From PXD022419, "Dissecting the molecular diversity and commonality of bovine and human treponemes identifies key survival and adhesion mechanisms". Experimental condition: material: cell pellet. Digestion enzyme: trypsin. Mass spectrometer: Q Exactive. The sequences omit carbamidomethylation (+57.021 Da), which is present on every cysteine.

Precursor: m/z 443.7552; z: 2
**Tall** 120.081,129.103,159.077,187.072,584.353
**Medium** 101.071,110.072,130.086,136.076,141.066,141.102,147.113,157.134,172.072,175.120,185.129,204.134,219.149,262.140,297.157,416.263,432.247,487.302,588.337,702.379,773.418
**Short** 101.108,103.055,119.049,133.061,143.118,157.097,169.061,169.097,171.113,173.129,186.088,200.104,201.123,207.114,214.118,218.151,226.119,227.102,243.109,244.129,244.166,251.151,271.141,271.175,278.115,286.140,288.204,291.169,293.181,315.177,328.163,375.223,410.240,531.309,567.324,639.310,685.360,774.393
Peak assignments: 147.113: y1+ | 262.140: y2+ | 375.223: y3+ | 432.247: y4+ | 531.309: y5+ | 588.337: y6+ | 702.379: y7+ | 773.418: y8+ | 185.129: b2+ | 129.103: y1-H2O+ | 130.086: y1-NH3+ | 244.129: y2-H2O+ | 685.360: y7-NH3+ | 157.134: a2+ | 271.175: a3+ | 214.118: int(GVG) | 243.109: int(ANG) | 271.141: int(NGV) | 286.140: int(GLD) | 328.163: int(NGVG) | 101.108: imm. K
Rank 1: IANGVGLDK
ID confidence: near certain
Modified residues: none | Elemental formula: C38H67N11O13 | Monoisotopic mass: 885.4920 Da | Precursor mass error: +4.4 ppm | Intensity explained: 30% | From protein: Ig-like domain-containing protein (HMPREF9195_01375, A0AA87TGB8) | Measured neutral mass: 885.496 Da